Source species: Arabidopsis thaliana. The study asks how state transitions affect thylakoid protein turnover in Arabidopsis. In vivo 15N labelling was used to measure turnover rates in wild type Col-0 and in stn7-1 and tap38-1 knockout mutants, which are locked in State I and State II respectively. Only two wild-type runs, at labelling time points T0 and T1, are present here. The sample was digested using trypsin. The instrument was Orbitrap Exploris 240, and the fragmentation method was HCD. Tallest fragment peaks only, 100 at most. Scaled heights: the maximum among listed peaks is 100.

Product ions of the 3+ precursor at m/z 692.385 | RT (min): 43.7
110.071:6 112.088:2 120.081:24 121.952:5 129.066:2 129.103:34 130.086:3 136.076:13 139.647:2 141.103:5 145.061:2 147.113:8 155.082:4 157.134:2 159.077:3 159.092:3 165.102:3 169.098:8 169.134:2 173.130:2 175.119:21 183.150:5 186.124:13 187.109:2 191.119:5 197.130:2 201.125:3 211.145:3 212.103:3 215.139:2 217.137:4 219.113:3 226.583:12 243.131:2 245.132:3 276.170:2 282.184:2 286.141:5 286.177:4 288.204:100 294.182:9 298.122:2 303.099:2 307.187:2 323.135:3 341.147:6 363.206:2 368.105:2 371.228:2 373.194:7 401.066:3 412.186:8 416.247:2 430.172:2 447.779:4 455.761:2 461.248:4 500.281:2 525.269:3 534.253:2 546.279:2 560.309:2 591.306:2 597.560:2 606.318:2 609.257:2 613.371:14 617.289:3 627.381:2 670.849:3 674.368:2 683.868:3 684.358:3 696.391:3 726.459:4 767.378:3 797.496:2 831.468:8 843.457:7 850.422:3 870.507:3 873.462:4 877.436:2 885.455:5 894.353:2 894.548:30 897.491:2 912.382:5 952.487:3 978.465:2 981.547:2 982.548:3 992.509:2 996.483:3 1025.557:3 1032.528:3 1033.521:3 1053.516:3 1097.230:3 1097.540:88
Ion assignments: 112.09 [Imm-R-NH3] | 120.08 [Imm-F] | 169.10 [b(2)-NH3] | 175.12 [y(1)] | 186.12 [b(2)] | 282.18 [internal PAL] | 307.19 [y(5) 2+] | 363.21 [b(4)-NH3] | 447.78 [y(8) 2+] | 591.31 [b(11) 2+] | 613.37 [y(5)] | 726.46 [y(6)] | 797.50 [y(7)] | 894.55 [y(8)] | 952.49 [b(9)] | 1053.52 [b(10)]
Putative IDs:
  GKPPPAFEQTQPALPVLER	highly likely
Mods: none
Calculated mass: 2074.1211 Da
Explained intensity: 21%